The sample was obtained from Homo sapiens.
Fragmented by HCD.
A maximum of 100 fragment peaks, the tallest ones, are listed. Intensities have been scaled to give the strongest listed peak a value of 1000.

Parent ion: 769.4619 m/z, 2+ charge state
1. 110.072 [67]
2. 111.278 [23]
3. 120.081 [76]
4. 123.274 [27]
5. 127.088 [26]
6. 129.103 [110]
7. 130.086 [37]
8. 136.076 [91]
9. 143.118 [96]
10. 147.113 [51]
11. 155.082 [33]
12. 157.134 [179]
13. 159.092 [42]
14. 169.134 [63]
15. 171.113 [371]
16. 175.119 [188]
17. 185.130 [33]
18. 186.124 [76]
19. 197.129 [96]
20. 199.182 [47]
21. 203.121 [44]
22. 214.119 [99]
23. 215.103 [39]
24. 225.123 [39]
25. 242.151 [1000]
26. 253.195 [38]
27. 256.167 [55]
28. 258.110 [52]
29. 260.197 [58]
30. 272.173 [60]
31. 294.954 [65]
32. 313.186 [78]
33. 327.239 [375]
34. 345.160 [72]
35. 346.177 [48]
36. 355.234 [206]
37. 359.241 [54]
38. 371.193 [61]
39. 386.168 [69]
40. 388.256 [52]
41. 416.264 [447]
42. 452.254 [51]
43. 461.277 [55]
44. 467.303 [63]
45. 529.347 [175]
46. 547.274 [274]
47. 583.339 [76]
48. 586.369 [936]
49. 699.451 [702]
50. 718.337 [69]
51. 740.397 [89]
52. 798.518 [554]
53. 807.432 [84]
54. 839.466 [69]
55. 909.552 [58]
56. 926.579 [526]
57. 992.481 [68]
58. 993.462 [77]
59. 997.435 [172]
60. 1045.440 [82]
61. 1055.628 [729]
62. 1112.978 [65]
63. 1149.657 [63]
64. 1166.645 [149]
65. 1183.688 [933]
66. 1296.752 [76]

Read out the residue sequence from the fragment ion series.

Neutral mass 1536.909 Da (precursor m/z 769.4619, 2+).

In the y series, reading runs from the C-terminus and begins at water plus a proton (19.018):
y1 175.119: +156.101 = R
y3 359.241: +184.122 = a gap that fits A + L/I (order open)
y4 416.264: +57.023 = G
y5 529.347: +113.083 = L/I
y6 586.369: +57.022 = G
y7 699.451: +113.082 = L/I
y8 798.518: +99.067 = V
y9 926.579: +128.061 = Q
y10 1055.628: +129.049 = E
y11 1183.688: +128.060 = Q
Between the last y ion and the whole peptide (MH+): 354.23 = unidentified residues

Here is the b series, read from the N-terminus and starting from a proton (1.007):
b2 171.113: +170.106 = a gap that fits A + V, or G + L/I (order open)
b3 242.151: +71.038 = A
b4 355.234: +113.083 = L/I
b(n) 740.397: +385.163 = unidentified residues
b(n) 839.466: +99.069 = V

These steps get as far as <gap 170.106>ALQEQVLGLG<gap 184.122>R, leaving the gaps open. Leu and Ile weigh the same, so both are written L.

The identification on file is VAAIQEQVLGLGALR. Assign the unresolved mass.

The gap of 170.106 is VA, calculated 170.106.
The gap of 184.122 is AL, calculated 184.121.
Its calculated mass is 1536.899 Da, and the precursor gives 1536.909.

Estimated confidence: firm
Marked peaks:
175.119: y_1+
359.241: y_3+
416.264: y_4+
529.347: y_5+
586.369: y_6+
699.451: y_7+
798.518: y_8+
926.579: y_9+
1055.628: y_10+
1183.688: y_11+
1296.752: y_12+
171.113: b_2+
242.151: b_3+
355.234: b_4+
740.397: b_7+
839.466: b_8+
909.552: y_9-NH3+
1166.645: y_11-NH3+
583.339: y_11-H2O++
143.118: a_2+
327.239: a_4+
157.134: int(AI-CO)
185.130: int(AI)
256.167: int(AAI)
258.110: int(QE)
313.186: int(AIQ)
371.193: int(IQE)
386.168: int(QEQ)